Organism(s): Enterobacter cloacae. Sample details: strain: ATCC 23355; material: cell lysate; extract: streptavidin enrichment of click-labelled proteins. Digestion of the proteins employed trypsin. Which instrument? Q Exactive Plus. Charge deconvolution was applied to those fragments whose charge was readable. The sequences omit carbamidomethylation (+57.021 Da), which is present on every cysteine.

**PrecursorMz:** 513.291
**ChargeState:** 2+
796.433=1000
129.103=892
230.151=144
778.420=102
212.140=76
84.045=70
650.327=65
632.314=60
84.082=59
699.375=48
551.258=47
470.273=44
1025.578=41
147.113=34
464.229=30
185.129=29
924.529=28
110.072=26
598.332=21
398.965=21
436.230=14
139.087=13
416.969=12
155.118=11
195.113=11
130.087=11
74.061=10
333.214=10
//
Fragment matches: 147.113 [y1 +K], 333.214 [y3 +SV], 470.273 [y4 +H], 598.332 [y5 +Q], 699.375 [y6 +T], 796.433 [y7 +P], 924.529 [y8 +K], 230.151 [b2 +TK], 129.103 [y1-18], 130.087 [y1-17], 778.420 [y7-18], 212.140 [b2-18], 74.061 [a1], 1025.578 [p], 464.229 [internal PTQH], 551.258 [internal PTQHS], 650.327 [internal PTQHSV], 84.045 [immonium Q-17], 84.082 [immonium K-17], 110.072 [immonium H]
Proposed sequence: TKPTQHSVK
Confidence in the match: 99%
Modifications: none; Calculated monoisotopic mass: 1024.5665 Da; Matched intensity: 94%; Cleavages seen: 7 of 8; Precursor neutral mass: 1024.567 Da